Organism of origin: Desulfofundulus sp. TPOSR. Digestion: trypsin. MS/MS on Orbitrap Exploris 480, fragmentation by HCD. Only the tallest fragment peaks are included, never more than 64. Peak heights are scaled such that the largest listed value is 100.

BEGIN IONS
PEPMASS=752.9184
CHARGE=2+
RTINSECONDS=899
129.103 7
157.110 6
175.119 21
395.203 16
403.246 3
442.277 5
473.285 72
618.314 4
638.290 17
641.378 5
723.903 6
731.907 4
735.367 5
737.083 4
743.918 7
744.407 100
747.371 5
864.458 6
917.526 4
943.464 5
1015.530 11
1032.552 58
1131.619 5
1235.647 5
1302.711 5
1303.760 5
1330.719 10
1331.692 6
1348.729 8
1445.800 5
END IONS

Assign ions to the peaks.
ion	m/z
y1-H2O	157.110
y1	175.119
y4	473.285
b5	641.378
precursor-H2O^2	743.918
precursor-NH3^2	744.407
y7	864.458
b7	917.526
b8-NH3	1015.530
b8	1032.552
b9	1131.619
y10	1235.647
b11	1330.719
y11-NH3	1331.692
y11	1348.729

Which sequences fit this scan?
{"RIKNEYLDVQAR": 0.99}